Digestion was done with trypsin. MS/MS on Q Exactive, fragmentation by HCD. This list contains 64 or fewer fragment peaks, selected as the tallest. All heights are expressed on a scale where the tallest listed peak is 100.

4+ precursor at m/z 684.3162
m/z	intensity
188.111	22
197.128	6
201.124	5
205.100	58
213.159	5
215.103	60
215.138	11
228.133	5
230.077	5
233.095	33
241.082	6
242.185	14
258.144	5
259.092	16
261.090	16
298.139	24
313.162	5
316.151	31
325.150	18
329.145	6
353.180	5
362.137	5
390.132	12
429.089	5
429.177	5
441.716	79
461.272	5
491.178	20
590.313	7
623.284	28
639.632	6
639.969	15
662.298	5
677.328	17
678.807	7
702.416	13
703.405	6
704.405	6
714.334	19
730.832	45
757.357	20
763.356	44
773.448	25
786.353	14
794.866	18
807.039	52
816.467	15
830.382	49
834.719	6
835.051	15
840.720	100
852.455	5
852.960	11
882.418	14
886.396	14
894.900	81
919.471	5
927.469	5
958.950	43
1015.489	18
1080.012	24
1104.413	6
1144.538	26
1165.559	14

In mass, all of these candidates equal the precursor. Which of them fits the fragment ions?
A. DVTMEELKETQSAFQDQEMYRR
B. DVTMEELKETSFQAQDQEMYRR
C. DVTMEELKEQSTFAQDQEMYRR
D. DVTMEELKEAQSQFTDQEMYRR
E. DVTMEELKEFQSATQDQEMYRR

D. Matched fragment ions of the b and y series: 16 for A, 16 for B, 16 for C, 19 for D and 16 for E.

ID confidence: secure, 99%
Peak annotations: 313.162 = y(4)++, 882.418 = y(6)+, 441.716 = y(6)++, 623.284 = y(9)++, 730.832 = y(11)++, 794.866 = y(12)++, 830.382 = y(13)++, 894.900 = y(14)++, 958.950 = y(15)++, 639.632 = y(15)+++, 1015.489 = y(16)++, 677.328 = y(16)+++, 1080.012 = y(17)++, 1144.538 = y(18)++, 763.356 = y(18)+++, 807.039 = y(19)+++, 840.720 = y(20)+++, 215.103 = b(2)+, 316.151 = b(3)+, 678.807 = y(10)-NH3++, 786.353 = y(12)-NH3++, 886.396 = y(14)-NH3++, 298.139 = b(3)-H2O+, 429.177 = b(4)-H2O+, 201.124 = internal-VT, 205.100 = internal-TM-CO, 233.095 = internal-TM, 241.082 = internal-EE-H2O, 242.185 = internal-LK, 258.144 = internal-KE, 259.092 = internal-EE, 261.090 = internal-ME, 329.145 = internal-EAQ, 362.137 = internal-TME, 390.132 = internal-MEE, 491.178 = internal-TMEE